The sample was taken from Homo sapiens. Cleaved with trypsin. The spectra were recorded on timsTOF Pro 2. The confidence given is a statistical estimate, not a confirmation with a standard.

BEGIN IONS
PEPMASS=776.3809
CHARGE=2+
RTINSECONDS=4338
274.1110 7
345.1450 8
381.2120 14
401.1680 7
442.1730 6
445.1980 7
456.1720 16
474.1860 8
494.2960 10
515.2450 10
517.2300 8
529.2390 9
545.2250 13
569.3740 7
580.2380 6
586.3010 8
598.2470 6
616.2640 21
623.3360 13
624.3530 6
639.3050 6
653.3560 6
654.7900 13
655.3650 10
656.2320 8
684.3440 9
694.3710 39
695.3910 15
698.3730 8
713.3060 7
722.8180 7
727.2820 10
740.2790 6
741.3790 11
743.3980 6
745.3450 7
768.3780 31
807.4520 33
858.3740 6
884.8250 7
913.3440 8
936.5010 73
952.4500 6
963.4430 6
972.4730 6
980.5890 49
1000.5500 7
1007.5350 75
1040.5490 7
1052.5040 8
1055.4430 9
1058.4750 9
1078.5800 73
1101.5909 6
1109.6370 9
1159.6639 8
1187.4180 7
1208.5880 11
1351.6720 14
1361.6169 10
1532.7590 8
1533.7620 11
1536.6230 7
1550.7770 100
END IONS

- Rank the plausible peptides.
    AEGSEAAELAEIYAK	0.99

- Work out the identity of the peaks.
  345.15 (b4), 381.21 (y3), 401.17 (EAAE internal), 456.17 (b5-18), 474.19 (b5), 494.30 (y4), 545.23 (b6), 598.25 (b7-18), 616.26 (b7), 623.34 (y5), 639.31 (y12-17^2+), 694.37 (y6), 727.28 (b8-18), 807.45 (y7), 858.37 (b9), 936.50 (y8), 1007.54 (y9), 1058.48 (b11), 1078.58 (y10), 1351.67 (y13)